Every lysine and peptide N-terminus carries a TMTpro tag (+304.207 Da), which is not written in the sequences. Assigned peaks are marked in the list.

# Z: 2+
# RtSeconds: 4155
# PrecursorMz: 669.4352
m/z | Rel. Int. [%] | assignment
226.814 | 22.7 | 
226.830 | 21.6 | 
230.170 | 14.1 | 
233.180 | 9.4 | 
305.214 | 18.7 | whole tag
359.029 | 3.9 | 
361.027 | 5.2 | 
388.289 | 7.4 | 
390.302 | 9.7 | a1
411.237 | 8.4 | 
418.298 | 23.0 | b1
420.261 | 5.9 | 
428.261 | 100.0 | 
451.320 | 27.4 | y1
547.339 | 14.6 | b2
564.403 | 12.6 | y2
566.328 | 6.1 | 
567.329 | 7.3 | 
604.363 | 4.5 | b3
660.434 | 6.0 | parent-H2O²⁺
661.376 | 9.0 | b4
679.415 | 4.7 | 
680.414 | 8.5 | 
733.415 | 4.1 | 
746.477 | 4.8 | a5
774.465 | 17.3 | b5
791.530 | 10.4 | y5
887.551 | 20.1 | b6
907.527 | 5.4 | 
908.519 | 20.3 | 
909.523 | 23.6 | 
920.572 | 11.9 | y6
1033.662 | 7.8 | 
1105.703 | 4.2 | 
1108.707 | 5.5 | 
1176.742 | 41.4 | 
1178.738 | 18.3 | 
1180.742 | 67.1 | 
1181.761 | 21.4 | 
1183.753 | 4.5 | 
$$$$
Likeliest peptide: LEGGLLK [0.99]
Molecular formula: C49[13C]14H110N10[15N]4O16
Precursor error: -1.3 ppm
Matched intensity: 30%
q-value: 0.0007
Protein match: Solute-binding protein family 3/N-terminal domain-containing protein (Bd1786, Q6MM58)
Position in protein: 50-56
Observed mass: 1336.856 Da
Order taken from the database: none

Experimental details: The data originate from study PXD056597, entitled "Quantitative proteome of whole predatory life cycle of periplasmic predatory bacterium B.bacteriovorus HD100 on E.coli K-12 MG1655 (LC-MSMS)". Species of origin: Bdellovibrio bacteriovorus HD100. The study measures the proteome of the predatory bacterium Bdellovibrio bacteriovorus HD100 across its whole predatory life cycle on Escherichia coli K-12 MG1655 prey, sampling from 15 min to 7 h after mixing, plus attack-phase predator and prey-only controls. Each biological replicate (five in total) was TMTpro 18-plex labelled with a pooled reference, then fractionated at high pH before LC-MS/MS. Sample details: strain: HD100 and K-12 MG1655; material: cell pellet; genotype: wild type; medium: Ca/HEPES buffer. The digestion used trypsin. The instrument was Orbitrap Fusion Lumos.